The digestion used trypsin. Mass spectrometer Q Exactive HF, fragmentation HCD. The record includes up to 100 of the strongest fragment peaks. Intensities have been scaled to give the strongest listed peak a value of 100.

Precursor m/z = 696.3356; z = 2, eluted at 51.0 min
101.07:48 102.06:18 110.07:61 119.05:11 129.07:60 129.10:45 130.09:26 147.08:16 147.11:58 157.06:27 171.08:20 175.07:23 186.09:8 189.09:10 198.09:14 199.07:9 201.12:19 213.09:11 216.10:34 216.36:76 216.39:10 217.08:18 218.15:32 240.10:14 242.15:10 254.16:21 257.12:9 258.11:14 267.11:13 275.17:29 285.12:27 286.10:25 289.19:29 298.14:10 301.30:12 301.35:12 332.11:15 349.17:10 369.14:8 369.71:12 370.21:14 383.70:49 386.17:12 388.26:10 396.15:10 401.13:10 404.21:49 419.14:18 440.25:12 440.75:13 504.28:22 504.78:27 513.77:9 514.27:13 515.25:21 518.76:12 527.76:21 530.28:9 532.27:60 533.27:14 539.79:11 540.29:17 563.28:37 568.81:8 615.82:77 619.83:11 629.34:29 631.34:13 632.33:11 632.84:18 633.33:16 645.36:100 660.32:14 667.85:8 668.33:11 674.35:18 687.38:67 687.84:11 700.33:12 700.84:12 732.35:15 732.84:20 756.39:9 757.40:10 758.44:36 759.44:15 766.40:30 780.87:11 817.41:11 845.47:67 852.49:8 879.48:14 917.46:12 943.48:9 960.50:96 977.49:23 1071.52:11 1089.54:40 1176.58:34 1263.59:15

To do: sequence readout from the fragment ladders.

Precursor: m/z 696.3356; charge: 2+; neutral mass: 1390.657 Da.

The y series goes from the C-terminus, and its starting value is water plus a proton (19.018):
y1 147.11: +128.09 = K
y2 218.15: +71.04 = A
y3 289.19: +71.04 = A
y4 404.21: +115.02 = D
y5 532.27: +128.06 = Q
y6 645.36: +113.09 = L/I
y7 758.44: +113.08 = L/I
y8 845.47: +87.03 = S
y9 960.50: +115.03 = D
y10 1089.54: +129.04 = E
y11 1176.58: +87.04 = S
The whole peptide (MH+) lies 215.08 above the last y ion, matching a gap (could be N + T, or Q + S, in either order)

b fragments, read from the N-terminus, starting with one proton (1.007):
b 129.07: +128.06 = a gap (could be Q, or A + G, in either order)
b 216.10: +87.03 = S

Putting the steps together: [128.06]SSEDSLLQDAAK. This is not a full sequence. I and L are not distinguished.

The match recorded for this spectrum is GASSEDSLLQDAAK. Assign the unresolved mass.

128.06 Da is GA, whose residues add up to 128.059.
Whole peptide: calculated 1390.658 Da, measured 1390.657.

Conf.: near certain, 99%
Identified fragments: 101.07 is a2, 102.06 is Imm-E, 129.07 is b2, 129.10 is y1-H2O, 130.09 is y1-NH3, 147.11 is y1, 198.09 is b3-H2O, 201.12 is y2-NH3, 216.10 is b3, 218.15 is y2, 258.11 is int. DAA, 285.12 is b4-H2O, 289.19 is y3, 332.11 is int. SED, 386.17 is int. QDAA, 404.21 is y4, 419.14 is int. SSED, 514.27 is y5-H2O, 515.25 is y5-NH3, 532.27 is y5, 645.36 is y6, 758.44 is y7, 845.47 is y8, 943.48 is y9-NH3, 960.50 is y9, 1071.52 is y10-H2O, 1089.54 is y10, 1176.58 is y11